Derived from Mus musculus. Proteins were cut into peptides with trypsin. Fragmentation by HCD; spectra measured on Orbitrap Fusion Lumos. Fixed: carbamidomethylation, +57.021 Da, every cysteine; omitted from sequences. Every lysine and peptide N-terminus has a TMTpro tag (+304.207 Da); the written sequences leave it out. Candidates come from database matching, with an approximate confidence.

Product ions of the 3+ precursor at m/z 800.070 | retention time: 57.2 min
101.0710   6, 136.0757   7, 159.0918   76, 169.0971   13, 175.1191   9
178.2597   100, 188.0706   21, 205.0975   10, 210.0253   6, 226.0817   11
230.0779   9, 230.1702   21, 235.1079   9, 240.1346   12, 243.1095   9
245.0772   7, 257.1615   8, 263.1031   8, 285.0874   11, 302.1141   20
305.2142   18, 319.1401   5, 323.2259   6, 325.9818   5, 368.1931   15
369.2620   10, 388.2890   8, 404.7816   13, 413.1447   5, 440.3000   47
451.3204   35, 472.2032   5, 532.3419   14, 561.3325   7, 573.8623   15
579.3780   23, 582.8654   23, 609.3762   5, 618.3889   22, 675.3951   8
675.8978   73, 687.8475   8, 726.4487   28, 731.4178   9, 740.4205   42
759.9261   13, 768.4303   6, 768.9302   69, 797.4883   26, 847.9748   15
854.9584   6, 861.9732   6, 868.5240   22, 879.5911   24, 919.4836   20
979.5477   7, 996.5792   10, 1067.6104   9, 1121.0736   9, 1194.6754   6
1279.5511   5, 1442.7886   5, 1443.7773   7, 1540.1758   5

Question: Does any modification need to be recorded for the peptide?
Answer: No, nothing to report.

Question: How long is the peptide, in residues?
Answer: It contains 16 residues.

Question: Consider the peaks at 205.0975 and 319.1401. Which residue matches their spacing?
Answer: The step is 114.0426; asparagine (N) has residue mass 114.0429 and matches it.

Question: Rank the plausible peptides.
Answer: {"KAAPSTADEGWDNQNW": 0.99}

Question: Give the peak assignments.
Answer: 101.0710 Q immonium | 159.0918 W immonium | 169.0971 int(AP) | 205.0975 y1 | 230.0779 int(DN) | 240.1346 int(AAP) | 243.1095 int(NQ) | 245.0772 int(DE) | 302.1141 y2-NH3 | 305.2142 cleaved tag | 319.1401 y2 | 369.2620 b1 2+ | 404.7816 b2 2+ | 440.3000 b3 2+ | 472.2032 int(PSTAD) | 532.3419 b5 2+ | 573.8623 b6-H2O 2+ | 582.8654 b6 2+ | 609.3762 b7-H2O 2+ | 618.3889 b7 2+ | 675.8978 b8 2+ | 731.4178 b9-H2O 2+ | 740.4205 b9 2+ | 759.9261 b10-H2O 2+ | 768.9302 b10 2+ | 861.9732 b11 2+ | 879.5911 b3 | 919.4836 b12 2+

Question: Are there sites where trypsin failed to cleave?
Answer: 1, located after K1.